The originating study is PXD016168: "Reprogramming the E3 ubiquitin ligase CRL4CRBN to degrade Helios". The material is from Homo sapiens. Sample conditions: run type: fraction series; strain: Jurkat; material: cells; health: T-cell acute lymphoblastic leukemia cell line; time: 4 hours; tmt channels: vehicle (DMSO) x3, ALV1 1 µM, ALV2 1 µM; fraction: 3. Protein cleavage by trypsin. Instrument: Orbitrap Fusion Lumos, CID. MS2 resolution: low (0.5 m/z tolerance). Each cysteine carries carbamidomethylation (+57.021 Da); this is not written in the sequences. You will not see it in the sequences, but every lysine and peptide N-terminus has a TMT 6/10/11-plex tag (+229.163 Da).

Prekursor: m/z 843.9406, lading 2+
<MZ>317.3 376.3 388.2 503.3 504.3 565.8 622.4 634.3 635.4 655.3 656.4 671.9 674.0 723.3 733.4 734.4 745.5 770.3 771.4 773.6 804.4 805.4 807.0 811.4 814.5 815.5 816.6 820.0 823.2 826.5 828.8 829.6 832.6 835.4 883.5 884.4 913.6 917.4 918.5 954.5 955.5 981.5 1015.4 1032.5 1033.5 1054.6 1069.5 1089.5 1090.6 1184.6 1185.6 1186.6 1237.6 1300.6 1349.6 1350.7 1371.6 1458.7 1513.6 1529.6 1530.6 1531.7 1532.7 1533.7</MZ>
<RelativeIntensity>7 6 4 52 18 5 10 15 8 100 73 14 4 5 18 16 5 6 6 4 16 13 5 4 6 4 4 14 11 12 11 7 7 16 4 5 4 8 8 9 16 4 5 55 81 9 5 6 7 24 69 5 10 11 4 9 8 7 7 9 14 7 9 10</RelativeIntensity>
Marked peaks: 655.3 [y5], 770.3 [y6], 883.5 [y7], 954.5 [y8], 1184.6 [y10], 317.3 [b1], 388.2 [b2], 503.3 [b3], 634.3 [b4], 733.4 [b5], 804.4 [b6], 917.4 [b7], 1032.5 [b8], 1089.5 [b9], 1349.6 [b11], 504.3 [b3 iso1], 635.4 [b4 iso1]
Ranked matches:
#1 SADMVALDGFIYR - 0.99
PTMs: only the fixed ones | Monoisotopic mass: 1685.8650 Da | Precursor mass error: +1.0 ppm | Explained intensity: 38% | Bond coverage: 10 of 12 | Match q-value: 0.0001 | From protein: Kelch repeat and BTB domain-containing protein 11 (KBTBD11, O94819) | Organism: Homo sapiens | Measured neutral mass: 1685.867 Da | Residues whose order the peaks leave open: F10-I11, Y12-R13